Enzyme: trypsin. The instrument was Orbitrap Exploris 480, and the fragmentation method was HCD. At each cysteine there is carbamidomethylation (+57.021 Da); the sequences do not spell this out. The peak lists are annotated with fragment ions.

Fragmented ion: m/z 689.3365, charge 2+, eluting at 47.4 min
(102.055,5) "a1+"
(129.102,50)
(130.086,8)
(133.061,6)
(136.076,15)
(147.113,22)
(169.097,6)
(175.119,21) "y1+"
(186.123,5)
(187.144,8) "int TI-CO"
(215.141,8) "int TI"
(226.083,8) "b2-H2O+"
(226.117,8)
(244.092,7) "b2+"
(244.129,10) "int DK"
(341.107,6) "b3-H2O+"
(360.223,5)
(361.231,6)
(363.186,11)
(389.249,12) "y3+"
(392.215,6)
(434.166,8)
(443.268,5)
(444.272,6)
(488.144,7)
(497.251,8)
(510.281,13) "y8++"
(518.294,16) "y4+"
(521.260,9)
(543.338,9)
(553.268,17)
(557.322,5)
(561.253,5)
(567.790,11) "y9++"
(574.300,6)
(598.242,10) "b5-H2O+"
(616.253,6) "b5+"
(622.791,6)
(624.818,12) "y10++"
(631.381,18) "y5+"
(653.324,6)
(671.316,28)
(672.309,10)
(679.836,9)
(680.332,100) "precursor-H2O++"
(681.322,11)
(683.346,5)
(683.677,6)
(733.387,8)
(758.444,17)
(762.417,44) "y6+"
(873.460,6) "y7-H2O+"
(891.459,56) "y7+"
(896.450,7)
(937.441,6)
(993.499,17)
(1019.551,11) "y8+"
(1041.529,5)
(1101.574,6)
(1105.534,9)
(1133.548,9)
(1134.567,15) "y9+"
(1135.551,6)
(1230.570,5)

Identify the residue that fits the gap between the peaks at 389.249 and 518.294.
It works out to 129.045, which fits glutamate (E) (residue mass 129.043).

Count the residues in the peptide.
Peptide length = 11 residues.

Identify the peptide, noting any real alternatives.
ENDKEMIETIR (prob. 99%)

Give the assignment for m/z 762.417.
m/z 762.417 is y6+: the last 6 residues (MIETIR), charge 1+.

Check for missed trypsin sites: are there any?
The chain stayed uncut after K4, which makes 1.

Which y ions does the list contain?
y1, y3, y4, y5, y6, y7, y8, y9 and y10.

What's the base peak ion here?
The identity of the m/z 680.332 peak is precursor-H2O++: the whole peptide after loss of water.